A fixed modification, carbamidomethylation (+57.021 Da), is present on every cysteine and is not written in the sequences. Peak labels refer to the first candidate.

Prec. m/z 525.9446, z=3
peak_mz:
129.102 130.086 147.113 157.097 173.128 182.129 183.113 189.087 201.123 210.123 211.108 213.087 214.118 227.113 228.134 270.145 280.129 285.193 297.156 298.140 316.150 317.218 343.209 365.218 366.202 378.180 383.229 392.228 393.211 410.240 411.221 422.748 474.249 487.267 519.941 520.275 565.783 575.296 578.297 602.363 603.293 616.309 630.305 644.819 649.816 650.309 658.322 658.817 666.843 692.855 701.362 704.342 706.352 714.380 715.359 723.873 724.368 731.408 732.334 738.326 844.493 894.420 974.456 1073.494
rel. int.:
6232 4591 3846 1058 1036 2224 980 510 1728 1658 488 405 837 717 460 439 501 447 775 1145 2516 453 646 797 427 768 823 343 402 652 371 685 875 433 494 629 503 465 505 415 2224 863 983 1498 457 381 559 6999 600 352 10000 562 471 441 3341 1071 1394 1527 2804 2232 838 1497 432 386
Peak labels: y1+ 147.113; y3+ 317.218; y5+ 602.363; y6+ 731.408; y6++ 366.202; y7+ 844.493; y7++ 422.748; y8++ 487.267; y11++ 666.843; b3+ 343.209; b4+ 474.249; b5+ 603.293; b6+ 732.334; b8+ 974.456; b9++ 565.783; b10++ 630.305; b11++ 658.817; b12++ 715.359; y1-H2O+ 129.102; y1-NH3+ 130.086; y6-NH3+ 714.380; b2-NH3+ 227.113; b11-H2O++ 649.816; b11-NH3++ 650.309; b12-H2O++ 706.352; a5+ 575.296; a6+ 704.342; precursor-H2O+++ 519.941; precursor-H2O+++ isotope 520.275
Leading candidate: SRVMEEIEREGIK
P(correct): 99%
Modifications: none; Molecular formula: C65H114N20O23S; Precursor mass error: +2.1 ppm; Share of listed intensity explained: 51%; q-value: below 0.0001; Species: Trichoplusia ni

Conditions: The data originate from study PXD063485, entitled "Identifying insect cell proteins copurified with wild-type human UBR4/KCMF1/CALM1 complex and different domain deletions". This sample is of Trichoplusia ni origin. Recorded for this sample: strain: High Five cells; material: purified recombinant human UBR4/KCMF1/CALM1 complex with copurified insect proteins; extract: HisTrap affinity and size-exclusion purification. Proteins were subjected to digestion with trypsin. MS/MS on Orbitrap Exploris 480, fragmentation by HCD.